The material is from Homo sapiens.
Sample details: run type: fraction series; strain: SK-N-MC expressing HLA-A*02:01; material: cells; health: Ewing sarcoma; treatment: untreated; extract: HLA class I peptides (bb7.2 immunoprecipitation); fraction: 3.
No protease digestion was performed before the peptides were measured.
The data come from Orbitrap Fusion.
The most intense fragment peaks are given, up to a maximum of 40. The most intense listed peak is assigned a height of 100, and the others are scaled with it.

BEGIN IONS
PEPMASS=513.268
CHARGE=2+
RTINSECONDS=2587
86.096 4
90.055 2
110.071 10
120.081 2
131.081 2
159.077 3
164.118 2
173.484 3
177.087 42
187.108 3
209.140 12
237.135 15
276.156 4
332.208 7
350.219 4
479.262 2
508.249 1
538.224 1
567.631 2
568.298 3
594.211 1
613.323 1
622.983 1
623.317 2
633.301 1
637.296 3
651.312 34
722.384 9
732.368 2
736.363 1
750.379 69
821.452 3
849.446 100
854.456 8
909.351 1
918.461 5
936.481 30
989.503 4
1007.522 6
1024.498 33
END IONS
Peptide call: HVIEGDVVSA
Certainty: 99%
Mods: none; Calculated monoisotopic mass: 1024.5189 Da; Share of listed intensity explained: 83%; Observed mass: 1024.521 Da; Residues the ladder does not order: H1-V2, G5-D6
Explained peaks: 86.096 (L/I immonium), 90.055 (y1), 110.071 (H immonium), 159.077 (y2-H2O), 177.087 (y2), 187.108 (internal-VS), 209.140 (a2), 237.135 (b2), 276.156 (y3), 332.208 (b3-H2O), 350.219 (b3), 479.262 (b4), 623.317 (a6), 633.301 (b6-H2O), 651.312 (b6), 722.384 (a7), 732.368 (b7-H2O), 750.379 (b7), 821.452 (a8), 849.446 (b8), 918.461 (b9-H2O), 936.481 (b9)